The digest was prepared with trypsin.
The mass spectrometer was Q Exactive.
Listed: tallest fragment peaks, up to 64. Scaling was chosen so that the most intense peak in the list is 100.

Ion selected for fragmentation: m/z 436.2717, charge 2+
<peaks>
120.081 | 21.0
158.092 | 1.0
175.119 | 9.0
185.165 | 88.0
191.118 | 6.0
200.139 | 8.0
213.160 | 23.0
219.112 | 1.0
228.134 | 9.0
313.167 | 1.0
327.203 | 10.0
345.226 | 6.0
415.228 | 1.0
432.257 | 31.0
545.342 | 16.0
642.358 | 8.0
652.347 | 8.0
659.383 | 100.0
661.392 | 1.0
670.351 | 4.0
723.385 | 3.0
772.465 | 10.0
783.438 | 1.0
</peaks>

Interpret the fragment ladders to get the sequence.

Converting the precursor at m/z 436.2717 (2+) to neutral mass gives 870.529 Da.

y series, read from the C-terminus, starting from water plus a proton (19.018):
y1 175.119: +156.101 = R
y3 345.226: +170.107 = a gap that may be A + V, or G + L/I (this step gives no order)
y4 432.257: +87.031 = S
y5 545.342: +113.085 = L/I
y6 659.383: +114.041 = N
y7 772.465: +113.082 = L/I
The gap from the last y ion to the whole peptide (MH+) is 99.07, which corresponds to V

b ions read from the N-terminal end; the starting point is a proton (1.007):
b2 213.160: +212.153 = a gap that may be L/I + V (this step gives no order)
b3 327.203: +114.043 = N

Partial sequence: VLNLS(170.107 Da)R. L stands for leucine or isoleucine, which have the same mass.

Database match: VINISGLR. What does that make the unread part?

170.107 = GL (calculated 170.106)
Its calculated mass is 870.529 Da, and the precursor gives 870.529.

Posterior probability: 99%
Interpreted peaks:
y1-NH3	158.09
y1	175.12
a2	185.17
int IN-CO	200.14
b2	213.16
int IN	228.13
b3	327.20
y3	345.23
y4-NH3	415.23
y4	432.26
y5	545.34
y6-NH3	642.36
y6	659.38
y7	772.47